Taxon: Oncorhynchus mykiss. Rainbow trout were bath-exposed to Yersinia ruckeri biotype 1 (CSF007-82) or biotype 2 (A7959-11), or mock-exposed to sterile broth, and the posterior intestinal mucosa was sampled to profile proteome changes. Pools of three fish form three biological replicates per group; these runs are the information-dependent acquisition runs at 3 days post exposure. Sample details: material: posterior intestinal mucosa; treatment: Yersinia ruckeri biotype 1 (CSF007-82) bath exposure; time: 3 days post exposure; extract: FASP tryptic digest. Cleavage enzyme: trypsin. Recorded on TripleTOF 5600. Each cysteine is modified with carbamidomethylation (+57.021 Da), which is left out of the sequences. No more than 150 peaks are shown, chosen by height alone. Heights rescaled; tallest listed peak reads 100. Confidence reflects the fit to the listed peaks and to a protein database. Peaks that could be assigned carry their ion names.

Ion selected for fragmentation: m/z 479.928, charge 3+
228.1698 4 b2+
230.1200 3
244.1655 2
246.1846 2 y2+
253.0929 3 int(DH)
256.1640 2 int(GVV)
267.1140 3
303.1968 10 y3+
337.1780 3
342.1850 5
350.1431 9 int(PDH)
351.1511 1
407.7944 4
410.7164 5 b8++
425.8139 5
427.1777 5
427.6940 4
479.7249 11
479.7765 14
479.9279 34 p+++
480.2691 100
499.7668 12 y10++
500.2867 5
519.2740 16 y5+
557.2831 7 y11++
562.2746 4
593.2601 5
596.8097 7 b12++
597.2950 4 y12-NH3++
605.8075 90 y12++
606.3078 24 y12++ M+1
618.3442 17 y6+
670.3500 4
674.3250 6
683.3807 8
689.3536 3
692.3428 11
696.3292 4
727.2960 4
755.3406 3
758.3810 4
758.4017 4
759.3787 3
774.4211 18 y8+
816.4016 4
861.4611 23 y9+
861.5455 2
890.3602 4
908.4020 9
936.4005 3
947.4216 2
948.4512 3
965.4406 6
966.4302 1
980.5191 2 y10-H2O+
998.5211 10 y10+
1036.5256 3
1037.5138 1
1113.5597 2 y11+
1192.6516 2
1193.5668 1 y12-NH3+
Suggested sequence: VKPDHSGVVTDGVK
Probability: 0.99
PTMs: none
Theoretical neutral mass: 1436.7623 Da
Share of listed intensity explained: 53%
Bonds covered: 9 of 13
Order not shown by the fragments: V1-K2, G7-V8, T10-D11, V13-K14